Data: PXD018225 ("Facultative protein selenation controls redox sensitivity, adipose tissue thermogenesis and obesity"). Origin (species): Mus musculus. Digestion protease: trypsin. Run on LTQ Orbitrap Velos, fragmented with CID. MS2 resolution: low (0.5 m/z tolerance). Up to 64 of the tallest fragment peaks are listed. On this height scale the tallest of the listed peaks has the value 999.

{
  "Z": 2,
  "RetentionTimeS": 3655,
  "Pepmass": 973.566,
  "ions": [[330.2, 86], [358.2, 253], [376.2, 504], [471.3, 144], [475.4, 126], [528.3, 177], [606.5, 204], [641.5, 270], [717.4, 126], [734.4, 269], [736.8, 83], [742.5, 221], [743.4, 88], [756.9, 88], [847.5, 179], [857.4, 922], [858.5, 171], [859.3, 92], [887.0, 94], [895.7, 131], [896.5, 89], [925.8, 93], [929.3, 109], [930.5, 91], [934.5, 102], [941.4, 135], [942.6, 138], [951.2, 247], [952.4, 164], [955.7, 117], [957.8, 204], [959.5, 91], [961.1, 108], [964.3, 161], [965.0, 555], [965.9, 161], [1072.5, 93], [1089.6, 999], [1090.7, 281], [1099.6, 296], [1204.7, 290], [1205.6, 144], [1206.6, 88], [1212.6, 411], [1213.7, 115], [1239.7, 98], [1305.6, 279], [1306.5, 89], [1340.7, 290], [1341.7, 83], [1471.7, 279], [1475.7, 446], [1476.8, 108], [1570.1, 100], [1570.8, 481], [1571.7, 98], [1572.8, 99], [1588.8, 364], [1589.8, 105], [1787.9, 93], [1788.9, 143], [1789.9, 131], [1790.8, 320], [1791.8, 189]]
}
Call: [+229.1629]-QLGLTDNQIQMVK[+229.1629]
Match confidence: confident, 99%
Other contenders: -
Modified residues: a TMT 6/10/11-plex tag on the N-terminus and a TMT 6/10/11-plex tag on K13; Molecular formula: C79[13C]8H150N20[15N]2O25S; Monoisotopic mass: 1945.1072 Da; Intensity explained: 67%; Bonds covered: 11 of 12; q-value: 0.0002; Protein: Tumor necrosis factor receptor superfamily member 10B (Tnfrsf10b, Q9QZM4); Measured neutral mass: 1945.117 Da
Peak assignments: a1 at 330.2; b1 at 358.2; y1 at 376.2; b2 at 471.3; y2 at 475.4; b3 at 528.3; b4 at 641.5; y4-17 at 717.4; y4 at 734.4; b5 at 742.5; b5+i at 743.4; y5 at 847.5; b6 at 857.4; b6+i at 858.5; parent-18^2 at 964.3; y7 at 1089.6; y7+i at 1090.7; b8 at 1099.6; y8 at 1204.7; y8+i at 1205.6; b9 at 1212.6; b9+i at 1213.7; y9 at 1305.6; y9+i at 1306.5; b10 at 1340.7; b10+i at 1341.7; b11 at 1471.7; y11 at 1475.7; y11+i at 1476.8; b12 at 1570.8; b12+i at 1571.7; y12 at 1588.8; y12+i at 1589.8